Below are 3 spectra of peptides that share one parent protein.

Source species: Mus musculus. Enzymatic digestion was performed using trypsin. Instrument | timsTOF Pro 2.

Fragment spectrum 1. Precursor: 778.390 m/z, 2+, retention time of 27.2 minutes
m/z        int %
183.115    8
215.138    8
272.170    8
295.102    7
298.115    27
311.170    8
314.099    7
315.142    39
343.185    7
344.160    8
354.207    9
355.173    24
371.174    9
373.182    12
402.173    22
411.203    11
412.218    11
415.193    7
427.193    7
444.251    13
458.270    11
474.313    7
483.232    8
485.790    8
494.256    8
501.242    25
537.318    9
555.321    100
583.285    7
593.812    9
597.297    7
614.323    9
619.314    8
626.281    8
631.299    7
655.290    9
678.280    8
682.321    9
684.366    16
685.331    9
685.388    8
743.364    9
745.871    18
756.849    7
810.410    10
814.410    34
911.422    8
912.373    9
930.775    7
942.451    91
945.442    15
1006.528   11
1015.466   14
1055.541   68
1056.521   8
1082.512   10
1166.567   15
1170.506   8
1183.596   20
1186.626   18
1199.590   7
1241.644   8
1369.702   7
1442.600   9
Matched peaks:
m/z 272.170: y2
m/z 315.142: internal WQ
m/z 354.207: y3-NH3
m/z 355.173: b3-H2O
m/z 373.182: b3
m/z 402.173: internal SWQ
m/z 458.270: y4
m/z 483.232: b4-H2O
m/z 501.242: b4
m/z 537.318: y5-H2O
m/z 555.321: y5
m/z 583.285: y10-H2O^2+
m/z 597.297: b5-NH3
m/z 614.323: b5
m/z 684.366: y6
m/z 685.331: y11^2+
m/z 743.364: b6
m/z 942.451: y8
m/z 1055.541: y9
m/z 1166.567: y10-NH3
m/z 1183.596: y10
m/z 1369.702: y11
Call: VSWQIEEEPSVPR
Estimated probability: 99%

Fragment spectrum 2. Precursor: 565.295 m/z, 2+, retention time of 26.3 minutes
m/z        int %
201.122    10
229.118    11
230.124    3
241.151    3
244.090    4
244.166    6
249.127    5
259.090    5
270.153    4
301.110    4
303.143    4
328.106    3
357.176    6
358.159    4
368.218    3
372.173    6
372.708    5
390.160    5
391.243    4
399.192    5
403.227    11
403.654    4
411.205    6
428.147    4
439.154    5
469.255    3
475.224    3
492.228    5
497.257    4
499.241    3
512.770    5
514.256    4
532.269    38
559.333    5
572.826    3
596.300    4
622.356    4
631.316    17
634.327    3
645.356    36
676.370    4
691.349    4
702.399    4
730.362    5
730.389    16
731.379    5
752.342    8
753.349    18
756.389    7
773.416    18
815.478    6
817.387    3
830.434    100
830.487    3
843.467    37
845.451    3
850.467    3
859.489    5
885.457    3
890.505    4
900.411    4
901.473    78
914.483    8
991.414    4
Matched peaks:
m/z 201.122: a2
m/z 229.118: b2
m/z 230.124: b2 isotope
m/z 259.090: internal EE
m/z 357.176: b4
m/z 358.159: internal EEV
m/z 372.173: internal LEE
m/z 403.227: y3
m/z 514.256: y4-H2O
m/z 532.269: y4
m/z 645.356: y5
m/z 756.389: y6-NH3
m/z 773.416: y6
m/z 830.434: y7
m/z 901.473: y8
Call: DLAGQLEEVR
Estimated probability: 99%

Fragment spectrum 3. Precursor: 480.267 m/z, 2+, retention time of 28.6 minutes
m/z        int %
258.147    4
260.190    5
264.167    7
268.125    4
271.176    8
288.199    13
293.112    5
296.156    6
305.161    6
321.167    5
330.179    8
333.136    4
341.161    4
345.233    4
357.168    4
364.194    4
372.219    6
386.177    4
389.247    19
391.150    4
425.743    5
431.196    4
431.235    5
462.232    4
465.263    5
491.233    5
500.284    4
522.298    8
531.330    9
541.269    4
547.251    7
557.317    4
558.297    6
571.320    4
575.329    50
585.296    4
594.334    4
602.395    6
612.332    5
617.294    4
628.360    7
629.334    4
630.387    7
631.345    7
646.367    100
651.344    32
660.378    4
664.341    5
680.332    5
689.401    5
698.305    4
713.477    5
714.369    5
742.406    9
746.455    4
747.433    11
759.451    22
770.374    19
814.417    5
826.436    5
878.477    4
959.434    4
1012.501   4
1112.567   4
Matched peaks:
m/z 271.176: y2-NH3
m/z 288.199: y2
m/z 296.156: b3-H2O
m/z 372.219: y3-NH3
m/z 389.247: y3
m/z 557.317: y4-H2O
m/z 558.297: y4-NH3
m/z 575.329: y4
m/z 628.360: y5-H2O
m/z 629.334: y5-NH3
m/z 646.367: y5
m/z 759.451: y6
Call: EALAWTLR
Estimated probability: 99%

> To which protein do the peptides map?
Ras-related protein Rab-44 (Rab44, Q8CB87).

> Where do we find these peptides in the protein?
EALAWTLR (205-212), DLAGQLEEVR (303-312), VSWQIEEEPSVPR (331-343).

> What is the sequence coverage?
3% of the sequence (31 out of 973 residues).